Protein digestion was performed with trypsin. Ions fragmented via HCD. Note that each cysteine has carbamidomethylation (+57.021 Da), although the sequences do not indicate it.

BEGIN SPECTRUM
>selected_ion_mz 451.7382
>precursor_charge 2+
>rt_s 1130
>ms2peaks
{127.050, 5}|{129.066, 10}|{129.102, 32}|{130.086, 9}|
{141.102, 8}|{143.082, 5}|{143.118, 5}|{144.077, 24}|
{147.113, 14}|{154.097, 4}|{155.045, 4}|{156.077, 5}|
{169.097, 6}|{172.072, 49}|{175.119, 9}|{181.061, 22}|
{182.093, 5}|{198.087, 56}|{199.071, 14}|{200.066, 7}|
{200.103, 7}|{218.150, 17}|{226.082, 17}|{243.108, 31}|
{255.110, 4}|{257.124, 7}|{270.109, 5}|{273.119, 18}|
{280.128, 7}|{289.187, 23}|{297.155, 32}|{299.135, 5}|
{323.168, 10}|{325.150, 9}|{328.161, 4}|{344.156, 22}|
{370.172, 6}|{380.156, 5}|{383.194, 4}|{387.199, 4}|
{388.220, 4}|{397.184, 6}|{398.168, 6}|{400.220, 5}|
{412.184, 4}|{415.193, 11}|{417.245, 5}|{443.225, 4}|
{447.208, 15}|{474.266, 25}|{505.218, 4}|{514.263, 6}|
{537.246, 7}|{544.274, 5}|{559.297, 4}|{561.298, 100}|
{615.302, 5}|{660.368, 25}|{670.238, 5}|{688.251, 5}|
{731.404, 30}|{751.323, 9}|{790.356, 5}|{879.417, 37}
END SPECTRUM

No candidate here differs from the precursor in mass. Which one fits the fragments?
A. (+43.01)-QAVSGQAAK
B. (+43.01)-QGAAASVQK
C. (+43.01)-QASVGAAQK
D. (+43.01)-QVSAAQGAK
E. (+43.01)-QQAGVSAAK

(+43.01)-QAVSGQAAK, listed as A. The b and y ions that match come to 10 for A, 3 for B, 7 for C, 5 for D and 5 for E.

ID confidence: 99%
Fragment assignments: 129.102 y1-H2O+, 130.086 y1-NH3+, 143.082 int(AA), 144.077 a1+, 147.113 y1+, 172.072 b1+, 200.103 int(QA), 218.150 y2+, 226.082 b2-NH3+, 243.108 b2+, 255.110 int(SGQ-H2O), 257.124 int(GQA), 273.119 int(SGQ), 289.187 y3+, 325.150 b3-NH3+, 328.161 int(GQAA), 344.156 int(SGQA), 400.220 y4-NH3+, 412.184 b4-NH3+, 417.245 y4+, 443.225 precursor-NH3++, 474.266 y5+, 544.274 y6-NH3+, 561.298 y6+, 660.368 y7+, 731.404 y8+